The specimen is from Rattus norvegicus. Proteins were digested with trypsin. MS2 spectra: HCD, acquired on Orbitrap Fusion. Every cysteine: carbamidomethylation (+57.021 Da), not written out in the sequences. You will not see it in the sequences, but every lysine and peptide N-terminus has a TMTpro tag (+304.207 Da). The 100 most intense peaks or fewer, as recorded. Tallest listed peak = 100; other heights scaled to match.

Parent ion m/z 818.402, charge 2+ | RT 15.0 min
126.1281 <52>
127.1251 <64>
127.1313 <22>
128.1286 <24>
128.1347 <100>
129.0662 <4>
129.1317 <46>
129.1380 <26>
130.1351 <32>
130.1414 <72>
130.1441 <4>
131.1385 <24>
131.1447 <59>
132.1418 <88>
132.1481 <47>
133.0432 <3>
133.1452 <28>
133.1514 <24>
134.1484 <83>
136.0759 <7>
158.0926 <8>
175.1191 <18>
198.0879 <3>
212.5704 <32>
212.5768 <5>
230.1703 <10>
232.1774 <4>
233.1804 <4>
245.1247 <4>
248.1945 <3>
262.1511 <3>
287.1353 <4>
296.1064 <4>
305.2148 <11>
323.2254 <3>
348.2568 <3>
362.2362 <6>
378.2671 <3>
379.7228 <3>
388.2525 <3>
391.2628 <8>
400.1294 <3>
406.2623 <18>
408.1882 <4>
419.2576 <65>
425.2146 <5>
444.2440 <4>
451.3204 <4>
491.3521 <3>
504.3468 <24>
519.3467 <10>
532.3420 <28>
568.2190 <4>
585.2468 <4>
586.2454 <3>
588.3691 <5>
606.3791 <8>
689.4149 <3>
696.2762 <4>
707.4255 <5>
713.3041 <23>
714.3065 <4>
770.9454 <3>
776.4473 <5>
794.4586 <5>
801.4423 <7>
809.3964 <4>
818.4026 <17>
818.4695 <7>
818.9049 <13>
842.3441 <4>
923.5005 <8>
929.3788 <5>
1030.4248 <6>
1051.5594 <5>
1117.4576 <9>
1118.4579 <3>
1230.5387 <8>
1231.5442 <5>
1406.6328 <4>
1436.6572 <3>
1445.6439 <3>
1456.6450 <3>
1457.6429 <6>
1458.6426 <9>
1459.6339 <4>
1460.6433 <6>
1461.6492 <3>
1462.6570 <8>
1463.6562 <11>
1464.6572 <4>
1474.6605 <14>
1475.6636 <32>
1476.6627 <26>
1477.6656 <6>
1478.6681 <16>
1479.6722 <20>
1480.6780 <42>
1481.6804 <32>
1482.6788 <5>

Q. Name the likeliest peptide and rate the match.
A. TLSTSEQCYSR [99%]

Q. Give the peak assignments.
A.
175.1191 y(1)
262.1511 y(2)
425.2146 y(3)
585.2468 y(4)
713.3041 y(5)
842.3441 y(6)
929.3788 y(7)
1030.4248 y(8)
1117.4576 y(9)
1230.5387 y(10)
406.2623 b(1)
519.3467 b(2)
606.3791 b(3)
707.4255 b(4)
794.4586 b(5)
923.5005 b(6)
1051.5594 b(7)
158.0926 y(1)-NH3
245.1247 y(2)-NH3
408.1882 y(3)-NH3
568.2190 y(4)-NH3
696.2762 y(5)-NH3
588.3691 b(3)-H2O
689.4149 b(4)-H2O
776.4473 b(5)-H2O
378.2671 a(1)
491.3521 a(2)
809.3964 precursor-H2O^2
818.4026 precursor^2
133.0432 immonium C(cam)
136.0759 immonium Y
305.2148 cleaved tag
126.1281 reporter ion
127.1251 reporter ion
127.1313 reporter ion
128.1286 reporter ion
128.1347 reporter ion
129.1317 reporter ion
129.1380 reporter ion
130.1351 reporter ion
130.1414 reporter ion
130.1441 reporter ion
131.1385 reporter ion
131.1447 reporter ion
132.1418 reporter ion
132.1481 reporter ion
133.1452 reporter ion
133.1514 reporter ion
134.1484 reporter ion
714.3065 y(5) iso1
818.9049 precursor^2 iso1
1118.4579 y(9) iso1
1231.5442 y(10) iso1

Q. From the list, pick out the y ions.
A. y1, y2, y3, y4, y5, y6, y7, y8, y9 and y10.

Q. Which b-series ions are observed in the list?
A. b1, b2, b3, b4, b5, b6 and b7.

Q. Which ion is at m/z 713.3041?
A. The peak at m/z 713.3041 comes from y(5), that is, the last 5 residues (QCYSR), charge 1+.

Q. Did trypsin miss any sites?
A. No missed cleavages.